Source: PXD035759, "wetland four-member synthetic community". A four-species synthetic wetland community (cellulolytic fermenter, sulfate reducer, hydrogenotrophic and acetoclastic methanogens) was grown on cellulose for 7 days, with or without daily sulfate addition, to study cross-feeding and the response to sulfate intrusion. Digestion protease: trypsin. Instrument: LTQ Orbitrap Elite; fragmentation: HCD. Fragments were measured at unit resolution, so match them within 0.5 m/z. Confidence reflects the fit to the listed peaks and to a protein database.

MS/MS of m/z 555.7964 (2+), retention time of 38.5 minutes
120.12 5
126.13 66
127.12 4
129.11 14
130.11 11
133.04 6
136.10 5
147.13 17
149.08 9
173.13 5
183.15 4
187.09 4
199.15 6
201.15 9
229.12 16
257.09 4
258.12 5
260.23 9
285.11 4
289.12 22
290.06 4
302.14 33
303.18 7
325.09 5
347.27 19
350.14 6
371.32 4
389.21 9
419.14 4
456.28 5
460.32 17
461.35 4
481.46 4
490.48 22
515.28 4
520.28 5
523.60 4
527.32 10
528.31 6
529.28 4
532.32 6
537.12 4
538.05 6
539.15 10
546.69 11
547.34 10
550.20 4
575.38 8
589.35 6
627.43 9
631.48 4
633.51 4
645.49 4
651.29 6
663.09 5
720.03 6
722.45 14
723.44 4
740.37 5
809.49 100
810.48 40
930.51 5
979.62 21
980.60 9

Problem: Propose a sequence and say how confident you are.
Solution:
1. MK[+42.0106]SFDISLK | very strong, 98%

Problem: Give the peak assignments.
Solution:
147.13 y1
260.23 y2
347.27 y3
460.32 y4
575.38 y5
722.45 y6
809.49 y7
979.62 y8
490.48 y8^2
302.14 b2
389.21 b3
651.29 b5
129.11 y1-H2O
285.11 b2-NH3
371.32 b3-H2O
546.69 precursor-H2O^2
120.12 Imm-F
461.35 y4+i
723.44 y6+i
810.48 y7+i
980.60 y8+i